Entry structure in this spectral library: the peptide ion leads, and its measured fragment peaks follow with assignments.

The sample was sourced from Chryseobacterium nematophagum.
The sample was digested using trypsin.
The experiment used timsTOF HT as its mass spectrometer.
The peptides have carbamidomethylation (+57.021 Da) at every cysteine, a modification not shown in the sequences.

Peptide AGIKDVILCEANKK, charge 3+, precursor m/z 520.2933
276.16;5.8,
335.22;5.0,
343.20;4.9,
374.21;4.6,
390.65;5.1,
431.73;5.3 y7++,
456.28;8.2 internal IKDV,
460.29;16.1 y4,
485.27;8.2 b5,
485.28;8.6,
509.23;7.6,
517.29;5.7,
553.28;6.4,
556.34;7.4,
556.35;8.3,
584.34;100.0 b6,
589.33;38.8 y5,
595.82;5.1,
621.28;8.7,
659.35;7.7,
659.37;4.6 y11++,
659.86;11.7,
679.41;5.8 b7-H2O,
697.43;61.4 b7,
697.44;12.1,
732.34;18.5 y6-NH3,
737.36;4.7,
749.36;78.2 y6,
750.35;12.2,
810.34;4.9,
810.52;10.2 b8,
844.42;7.0,
862.45;47.4 y7,
862.46;12.4,
864.44;7.2,
868.97;4.6,
871.47;7.7,
895.50;13.4,
912.48;6.0,
1431.76;8.8
ID confidence: 0.99

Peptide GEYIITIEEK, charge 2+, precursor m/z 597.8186
249.16;7.5,
304.13;3.1,
310.21;6.1,
350.14;9.5 b3,
387.19;10.2 y3-H2O,
405.20;15.7 y3,
435.22;2.9 a4,
457.26;4.1,
463.22;5.1 b4,
473.23;5.6 internal TIEE,
473.27;2.8,
518.29;17.4 y4,
528.28;3.1,
533.76;3.1,
548.25;3.7,
548.30;4.9,
556.29;2.9,
565.35;2.9,
570.36;3.3,
586.31;3.2,
588.81;3.6 p-H2O++,
619.33;56.0 y5,
637.34;3.6,
654.36;3.2,
660.34;3.0,
664.42;4.2,
714.40;7.2 y6-H2O,
732.41;100.0 y6,
755.41;4.1,
805.50;3.1,
807.41;3.7,
826.44;5.0,
845.50;25.8 y7,
937.48;3.0,
946.48;2.9,
1008.56;18.0 y8,
1126.52;2.9,
1193.56;6.3,
1193.68;6.5,
1194.62;3.9
ID confidence: 0.99

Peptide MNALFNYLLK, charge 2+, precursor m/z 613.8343
246.09;6.5 b2,
260.20;7.4 y2,
272.10;4.9,
272.11;9.3,
299.17;14.8 internal NAL,
317.12;8.3,
317.13;9.1 b3,
385.19;29.9,
391.19;11.2,
425.19;27.5 internal FNY,
504.29;5.2 internal NYLL,
510.27;9.0,
536.34;15.6 y4,
538.27;21.0 internal LFNY,
564.28;5.8,
581.30;6.9,
609.29;6.2,
609.31;8.9,
623.36;11.0,
634.32;7.5,
650.38;46.4 y5,
651.35;7.9,
651.36;7.4,
677.36;6.7,
722.39;11.0,
723.35;12.0,
763.43;8.6,
780.43;6.2 y6-NH3,
797.46;100.0 y6,
798.45;19.5,
798.49;5.5,
808.42;5.6,
837.36;6.8 b7-NH3,
910.54;89.5 y7,
981.58;90.9 y8,
1078.60;6.4 y9-NH3,
1095.61;24.9,
1095.62;20.9 y9,
1096.64;8.8,
1209.64;9.4
ID confidence: 0.99